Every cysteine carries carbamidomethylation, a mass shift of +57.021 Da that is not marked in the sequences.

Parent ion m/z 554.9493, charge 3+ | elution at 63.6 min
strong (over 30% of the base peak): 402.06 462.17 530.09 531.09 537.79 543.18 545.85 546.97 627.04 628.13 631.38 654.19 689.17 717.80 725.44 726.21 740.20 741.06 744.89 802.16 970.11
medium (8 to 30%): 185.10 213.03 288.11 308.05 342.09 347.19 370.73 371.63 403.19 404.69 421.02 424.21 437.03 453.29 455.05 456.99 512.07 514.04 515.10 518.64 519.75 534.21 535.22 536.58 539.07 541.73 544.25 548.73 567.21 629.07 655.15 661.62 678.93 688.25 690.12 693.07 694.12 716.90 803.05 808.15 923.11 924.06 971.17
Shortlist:
- VIEGDLLDDYQNLR 99%
Modified residues: none
Calculated mass: 1661.8261 Da
Mass error: +0.0 ppm
Bonds covered: 11 of 13
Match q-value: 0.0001
Observed mass: 1661.826 Da
Residues whose order the peaks leave open: V1-I2, G4-D5
Annotated peaks: 213.03 -> b2; 288.11 -> y2; 342.09 -> b3; 347.19 -> y5^2+; 370.73 -> b7^2+; 402.06 -> y3; 403.19 -> y3 isotope; 404.69 -> y6^2+; 462.17 -> y7^2+; 512.07 -> y4-18; 514.04 -> b5; 518.64 -> y8^2+; 530.09 -> y4; 531.09 -> y4 isotope; 548.73 -> p-18^3+; 567.21 -> b10^2+; 627.04 -> b6; 628.13 -> b6 isotope; 631.38 -> b11^2+; 661.62 -> y11^2+; 688.25 -> b12^2+; 693.07 -> y5; 726.21 -> y12^2+; 740.20 -> b7; 744.89 -> b13^2+; 808.15 -> y6

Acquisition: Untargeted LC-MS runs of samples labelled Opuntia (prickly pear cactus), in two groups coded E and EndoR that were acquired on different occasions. Peptides were produced with trypsin as the protease. Acquired with CID fragmentation. Low-resolution MS/MS; allow 0.5 m/z on fragment masses.